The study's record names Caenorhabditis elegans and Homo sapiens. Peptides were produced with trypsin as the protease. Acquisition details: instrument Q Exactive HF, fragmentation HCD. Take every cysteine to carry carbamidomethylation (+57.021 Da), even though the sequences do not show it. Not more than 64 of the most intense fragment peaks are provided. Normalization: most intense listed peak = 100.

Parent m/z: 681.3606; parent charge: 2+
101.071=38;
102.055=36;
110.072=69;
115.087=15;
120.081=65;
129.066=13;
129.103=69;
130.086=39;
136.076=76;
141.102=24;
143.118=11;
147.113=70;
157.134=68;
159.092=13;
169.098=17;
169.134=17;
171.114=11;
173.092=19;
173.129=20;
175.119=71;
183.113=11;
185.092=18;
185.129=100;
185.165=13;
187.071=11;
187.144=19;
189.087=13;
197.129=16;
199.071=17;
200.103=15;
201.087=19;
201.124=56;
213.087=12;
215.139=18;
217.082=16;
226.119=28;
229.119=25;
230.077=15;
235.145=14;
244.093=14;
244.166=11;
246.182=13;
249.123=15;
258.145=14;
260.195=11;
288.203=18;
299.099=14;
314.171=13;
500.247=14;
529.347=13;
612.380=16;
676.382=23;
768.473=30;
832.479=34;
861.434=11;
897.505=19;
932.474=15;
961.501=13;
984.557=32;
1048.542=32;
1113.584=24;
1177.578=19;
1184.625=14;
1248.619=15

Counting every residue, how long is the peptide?
12 amino acid residues.

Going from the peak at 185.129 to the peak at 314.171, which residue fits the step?
Peak-to-peak difference 129.042; matches glutamate (E), residue mass 129.043.

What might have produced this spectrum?
IAESEGVM(+15.99)QIIR - confident, 99%

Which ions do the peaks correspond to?
imm(Q) 101.071
imm(E) 102.055
a2 157.134
y1 175.119
b2 185.129
y2 288.203
b3 314.171
y4 529.347
y5-CH4SO 612.380
y5 676.382
y7-CH4SO 768.473
y7 832.479
y8 961.501
y9 1048.542
y10-CH4SO 1113.584
y10 1177.578
y11-CH4SO 1184.625
y11 1248.619

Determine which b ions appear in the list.
b2 and b3.

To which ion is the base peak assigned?
The ion at m/z 185.129 is b2, corresponding to the first 2 residues (IA), charge 1+.

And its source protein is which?
CRAL-TRIO domain-containing protein (ctg-2, Q22467, Caenorhabditis elegans), residues 147 to 158.

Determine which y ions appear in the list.
y1, y2, y4, y5, y7, y8, y9, y10 and y11.